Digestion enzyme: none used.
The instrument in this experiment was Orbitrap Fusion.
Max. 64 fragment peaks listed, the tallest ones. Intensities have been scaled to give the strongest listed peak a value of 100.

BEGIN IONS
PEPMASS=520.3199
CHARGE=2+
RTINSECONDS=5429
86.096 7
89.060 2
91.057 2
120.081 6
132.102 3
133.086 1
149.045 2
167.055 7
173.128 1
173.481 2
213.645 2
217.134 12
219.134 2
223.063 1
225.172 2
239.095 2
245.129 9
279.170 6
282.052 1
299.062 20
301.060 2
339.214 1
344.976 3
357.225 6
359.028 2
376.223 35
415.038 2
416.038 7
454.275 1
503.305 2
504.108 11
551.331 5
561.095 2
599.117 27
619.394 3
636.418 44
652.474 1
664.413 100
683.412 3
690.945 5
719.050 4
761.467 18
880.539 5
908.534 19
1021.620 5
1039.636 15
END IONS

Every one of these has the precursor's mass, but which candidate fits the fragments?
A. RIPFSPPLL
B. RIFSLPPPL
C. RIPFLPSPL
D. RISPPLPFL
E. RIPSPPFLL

Answer: D (RISPPLPFL). Matched b and y ions: 2 for A, 2 for B, 2 for C, 10 for D and 4 for E.

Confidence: very high, 99%
Fragment ions:
imm L/I: 86.096
imm F: 120.081
y1: 132.102
int. PF-CO: 217.134
int. PF: 245.129
y2: 279.170
b3-H2O: 339.214
b3: 357.225
y3: 376.223
b4: 454.275
b5: 551.331
a6: 636.418
b6: 664.413
y6: 683.412
b7: 761.467
a8: 880.539
b8: 908.534
precursor: 1039.636